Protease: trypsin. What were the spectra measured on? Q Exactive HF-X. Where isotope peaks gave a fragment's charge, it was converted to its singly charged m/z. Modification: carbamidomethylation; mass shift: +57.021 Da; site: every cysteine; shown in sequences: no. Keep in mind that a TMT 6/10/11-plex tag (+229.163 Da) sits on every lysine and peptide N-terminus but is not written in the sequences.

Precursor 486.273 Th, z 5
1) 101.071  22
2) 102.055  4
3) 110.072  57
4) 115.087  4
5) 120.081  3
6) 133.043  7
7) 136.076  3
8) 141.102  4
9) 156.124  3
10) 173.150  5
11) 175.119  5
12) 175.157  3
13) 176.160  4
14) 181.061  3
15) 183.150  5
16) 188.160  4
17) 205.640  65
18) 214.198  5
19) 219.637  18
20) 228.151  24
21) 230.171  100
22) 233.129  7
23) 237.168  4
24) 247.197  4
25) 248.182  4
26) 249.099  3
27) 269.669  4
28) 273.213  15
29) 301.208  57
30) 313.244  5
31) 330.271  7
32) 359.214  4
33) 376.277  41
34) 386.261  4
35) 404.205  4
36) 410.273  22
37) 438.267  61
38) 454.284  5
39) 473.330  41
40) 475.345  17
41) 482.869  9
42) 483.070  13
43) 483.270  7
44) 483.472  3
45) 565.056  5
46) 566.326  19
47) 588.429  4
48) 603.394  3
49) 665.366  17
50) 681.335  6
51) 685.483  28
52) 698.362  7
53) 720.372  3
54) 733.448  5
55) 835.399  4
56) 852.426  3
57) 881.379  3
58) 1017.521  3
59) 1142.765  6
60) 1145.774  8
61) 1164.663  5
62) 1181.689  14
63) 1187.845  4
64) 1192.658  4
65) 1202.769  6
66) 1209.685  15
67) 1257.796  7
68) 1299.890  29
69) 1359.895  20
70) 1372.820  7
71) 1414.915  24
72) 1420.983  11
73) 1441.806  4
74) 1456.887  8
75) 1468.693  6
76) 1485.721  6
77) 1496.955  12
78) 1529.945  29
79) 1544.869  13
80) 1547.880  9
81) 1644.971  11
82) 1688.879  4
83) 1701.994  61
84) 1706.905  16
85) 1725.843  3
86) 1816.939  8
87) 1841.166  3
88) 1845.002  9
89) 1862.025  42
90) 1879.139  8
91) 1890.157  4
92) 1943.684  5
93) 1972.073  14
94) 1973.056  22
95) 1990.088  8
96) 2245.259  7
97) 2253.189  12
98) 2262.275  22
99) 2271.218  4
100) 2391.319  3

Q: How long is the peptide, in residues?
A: The peptide has 15 residues.

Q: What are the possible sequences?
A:
1. AHQCGDDDKTRPLVK (prob. 99%)

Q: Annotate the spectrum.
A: immonium Q = 101.071, immonium H = 110.072, immonium C(cam) = 133.043, b2++ = 219.637, whole tag = 230.171, a1 = 273.213, b1 = 301.208, y1 = 376.277, a2 = 410.273, b2 = 438.267, y2 = 475.345, prec-NH3^5 = 482.869, prec-NH3^5 isotope = 483.070, prec-NH3^5 2nd isotope = 483.270, prec-NH3^5 3rd isotope = 483.472, b3 = 566.326, y3 = 588.429, y4 = 685.483, b6-NH3 = 881.379, y7 = 1299.890, y8 = 1414.915, b9-NH3 = 1468.693, b9 = 1485.721, y9 = 1529.945, y10 = 1644.971, y11 = 1701.994, b11-NH3 = 1725.843, y12-NH3 = 1845.002, y12 = 1862.025, y13-H2O = 1972.073, y13-NH3 = 1973.056, y13 = 1990.088

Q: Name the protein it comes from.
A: Telomerase RNA component interacting RNase (TRIR, Q9BQ61), residues 162 to 176.

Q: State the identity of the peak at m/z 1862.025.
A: m/z 1862.025 represents y12, namely the last 12 residues (CGDDDKTRPLVK), charge 1+.

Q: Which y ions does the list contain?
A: y1, y2, y3, y4, y7, y8, y9, y10, y11, y12 and y13.